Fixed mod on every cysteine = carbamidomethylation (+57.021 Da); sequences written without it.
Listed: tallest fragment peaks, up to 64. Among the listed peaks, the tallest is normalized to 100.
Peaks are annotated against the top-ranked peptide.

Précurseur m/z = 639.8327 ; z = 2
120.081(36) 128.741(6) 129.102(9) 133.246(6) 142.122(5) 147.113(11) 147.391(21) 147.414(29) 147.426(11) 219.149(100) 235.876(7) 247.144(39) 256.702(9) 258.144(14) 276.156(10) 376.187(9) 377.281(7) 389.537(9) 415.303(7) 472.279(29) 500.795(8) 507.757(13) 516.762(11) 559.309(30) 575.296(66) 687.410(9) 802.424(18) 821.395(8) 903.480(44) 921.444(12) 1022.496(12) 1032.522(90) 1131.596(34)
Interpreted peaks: y1 (147.113), y2 (276.156), y4 (472.279), y5 (559.309), y6 (687.410), y7 (802.424), y8 (903.480), y9 (1032.522), y9^2 (516.762), y10 (1131.596), b2 (247.144), b3 (376.187), y1-H2O (129.102), y2-H2O (258.144), y9-H2O^2 (507.757), a2 (219.149), imm F (120.081)
Potential peptides:
- FVETDKSPVEK: 99%
PTMs: none; Chemical formula: C57H91N13O20; Monoisotopic mass: 1277.6503 Da; Matched intensity: 69%; Bonds covered: 9 of 10; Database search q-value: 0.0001; Measured neutral mass: 1277.651 Da; Order not shown by the fragments: P8-V9

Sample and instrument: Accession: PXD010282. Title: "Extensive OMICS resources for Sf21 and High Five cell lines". Species listed for the study: Spodoptera frugiperda and Trichoplusia ni. The sample: strain: High Five; material: cells; extract: tryptic peptides, high pH reversed-phase prefractionated; method: MaxQuant Andromeda peak list, HCD FTMS. Proteolytic enzyme: trypsin. Where isotope peaks gave a fragment's charge, it was converted to its singly charged m/z.